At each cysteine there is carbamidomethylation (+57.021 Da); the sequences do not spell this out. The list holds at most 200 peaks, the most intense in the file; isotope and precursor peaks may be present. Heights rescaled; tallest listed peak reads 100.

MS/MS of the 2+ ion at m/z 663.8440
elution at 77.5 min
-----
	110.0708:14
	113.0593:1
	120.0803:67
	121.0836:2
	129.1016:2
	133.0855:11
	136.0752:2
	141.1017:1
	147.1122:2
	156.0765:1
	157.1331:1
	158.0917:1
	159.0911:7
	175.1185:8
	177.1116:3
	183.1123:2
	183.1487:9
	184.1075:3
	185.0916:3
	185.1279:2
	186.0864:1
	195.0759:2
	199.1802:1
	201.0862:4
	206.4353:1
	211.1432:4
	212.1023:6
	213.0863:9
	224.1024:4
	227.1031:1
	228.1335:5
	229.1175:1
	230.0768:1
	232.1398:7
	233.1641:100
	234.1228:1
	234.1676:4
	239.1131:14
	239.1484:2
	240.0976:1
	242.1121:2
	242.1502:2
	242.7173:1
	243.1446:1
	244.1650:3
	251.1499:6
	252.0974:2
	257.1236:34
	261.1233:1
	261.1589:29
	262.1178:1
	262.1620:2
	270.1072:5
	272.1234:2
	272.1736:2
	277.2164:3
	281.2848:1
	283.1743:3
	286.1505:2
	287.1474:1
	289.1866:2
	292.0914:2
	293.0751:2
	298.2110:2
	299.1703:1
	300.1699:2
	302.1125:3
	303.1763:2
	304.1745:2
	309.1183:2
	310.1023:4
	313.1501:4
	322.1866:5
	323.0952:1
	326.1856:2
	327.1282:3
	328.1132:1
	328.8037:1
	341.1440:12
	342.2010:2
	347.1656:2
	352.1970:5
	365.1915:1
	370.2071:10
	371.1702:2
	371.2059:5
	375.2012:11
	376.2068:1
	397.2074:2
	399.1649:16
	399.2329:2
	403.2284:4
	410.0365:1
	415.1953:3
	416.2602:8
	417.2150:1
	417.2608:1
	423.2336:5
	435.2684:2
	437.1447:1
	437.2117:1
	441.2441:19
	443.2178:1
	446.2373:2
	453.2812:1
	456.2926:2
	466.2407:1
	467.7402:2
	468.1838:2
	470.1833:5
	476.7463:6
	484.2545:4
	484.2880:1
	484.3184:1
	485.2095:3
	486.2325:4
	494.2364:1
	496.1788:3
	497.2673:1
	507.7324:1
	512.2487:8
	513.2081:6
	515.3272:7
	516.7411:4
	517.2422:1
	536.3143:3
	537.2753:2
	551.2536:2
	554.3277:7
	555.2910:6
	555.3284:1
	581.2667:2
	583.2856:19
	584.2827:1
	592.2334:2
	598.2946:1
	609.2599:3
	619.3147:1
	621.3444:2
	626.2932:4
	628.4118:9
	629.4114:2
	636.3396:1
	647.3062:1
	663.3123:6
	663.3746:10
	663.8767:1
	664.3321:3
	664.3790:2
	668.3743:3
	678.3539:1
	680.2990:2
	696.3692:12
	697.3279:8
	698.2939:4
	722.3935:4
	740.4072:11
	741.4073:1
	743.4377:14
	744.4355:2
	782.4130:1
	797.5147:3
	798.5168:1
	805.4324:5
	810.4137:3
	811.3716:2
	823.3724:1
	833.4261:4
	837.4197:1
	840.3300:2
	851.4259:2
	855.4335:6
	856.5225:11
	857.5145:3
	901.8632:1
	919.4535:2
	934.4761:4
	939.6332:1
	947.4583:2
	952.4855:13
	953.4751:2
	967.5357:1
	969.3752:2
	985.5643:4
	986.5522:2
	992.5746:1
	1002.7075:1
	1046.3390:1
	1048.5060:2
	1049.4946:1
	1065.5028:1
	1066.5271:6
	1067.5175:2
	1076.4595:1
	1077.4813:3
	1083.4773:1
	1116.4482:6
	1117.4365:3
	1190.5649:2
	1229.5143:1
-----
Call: FINPDWIALHT [firm]
Formula: C64H91N15O16; Calculated mass: 1325.6768 Da; Mass error: -2.5 ppm; Intensity explained: 57%; Protein: Dolichyl pyrophosphate Man9GlcNAc2 alpha-1,3-glucosyltransferase (ALG6, Q9Y672); Measured neutral mass: 1325.673 Da
Peak identities:
- 110.0708: imm(H)
- 120.0803: imm(F)
- 121.0836: imm(F) M+1
- 157.1331: int. IA-28
- 159.0911: imm(W)
- 184.1075: int. NP-28
- 185.0916: int. PD-28
- 185.1279: int. IA
- 212.1023: int. NP
- 213.0863: int. PD
- 228.1335: int. IN
- 233.1641: a2
- 234.1676: a2 M+1
- 239.1131: y2-18
- 251.1499: int. LH
- 257.1236: y2
- 261.1589: b2
- 262.1620: b2 M+1
- 272.1736: int. WI-28
- 298.2110: int. IAL
- 300.1699: int. WI
- 302.1125: int. DW
- 322.1866: int. ALH
- 327.1282: int. NPD
- 352.1970: y3-18
- 370.2071: y3
- 371.2059: int. WIA
- 375.2012: b3
- 376.2068: b3 M+1
- 399.1649: int. PDW
- 415.1953: int. DWI
- 423.2336: y4-18
- 435.2684: int. IALH
- 441.2441: y4
- 467.7402: y8-18^2+
- 476.7463: y8^2+
- 484.2880: int. WIAL
- 486.2325: int. DWIA
- 512.2487: int. PDWI
- 513.2081: int. NPDW
- 536.3143: y5-18
- 554.3277: y5
- 555.3284: y5 M+1
- 583.2856: int. PDWIA
- 696.3692: int. PDWIAL
- 722.3935: y6-18
- 740.4072: y6
- 741.4073: y6 M+1
- 837.4197: y7-18
- 855.4335: y7
- 934.4761: y8-18
- 952.4855: y8
- 1049.4946: y9-17
- 1066.5271: y9

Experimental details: The sample analysed here came from Homo sapiens. Conditions of this sample: clinical group: histologically normal; time: adult; material: B cells; extract: basic reversed-phase peptide fractionation; method: basic reversed-phase fractionation, LTQ Orbitrap Elite; fraction: 08. Fragmentation mode: HCD.